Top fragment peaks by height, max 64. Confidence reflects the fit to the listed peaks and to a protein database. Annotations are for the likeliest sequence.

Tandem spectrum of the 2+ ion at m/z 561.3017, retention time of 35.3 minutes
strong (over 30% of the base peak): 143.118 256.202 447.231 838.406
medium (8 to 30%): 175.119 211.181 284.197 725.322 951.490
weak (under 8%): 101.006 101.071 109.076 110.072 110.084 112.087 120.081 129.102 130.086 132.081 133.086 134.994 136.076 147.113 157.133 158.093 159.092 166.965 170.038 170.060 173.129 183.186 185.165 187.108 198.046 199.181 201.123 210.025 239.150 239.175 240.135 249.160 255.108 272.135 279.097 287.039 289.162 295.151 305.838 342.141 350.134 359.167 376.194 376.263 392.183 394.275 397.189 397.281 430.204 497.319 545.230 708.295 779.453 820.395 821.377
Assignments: 175.12 = y1 +R, 289.16 = y2 +N, 376.19 = y3 +S, 447.23 = y4 +A, 725.32 = y6 +YD, 838.41 = y7 +I, 951.49 = y8 +L, 284.20 = b2 +[Carbamidomethyl]-LL, 397.28 = b3 +I, 158.09 = y1-NH3, 272.14 = y2-NH3, 359.17 = y3-NH3, 430.20 = y4-NH3, 545.23 = y5-NH3, 708.30 = y6-NH3, 820.40 = y7-H2O, 821.38 = y7-NH3, 143.12 = a1, 256.20 = a2, 279.10 = int YD, 350.13 = int YDA, 392.18 = int IYD, 112.09 = imm(R-NH3), 136.08 = imm(Y)
Sequence: [Carbamidomethyl]-LLIYDASNR 85% or other 15%
PTMs: carbamidomethylation on the N-terminus; Precursor mass error: +1.0 ppm; Backbone bonds with an ion: 7 of 8; Precursor neutral mass: 1120.589 Da; Order not fixed by the main ion series: Y4-D5

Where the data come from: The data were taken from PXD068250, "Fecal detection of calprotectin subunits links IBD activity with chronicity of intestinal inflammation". Species of origin: Homo sapiens. The proteins were cleaved with trypsin. How were the spectra acquired? On Orbitrap Eclipse, using HCD.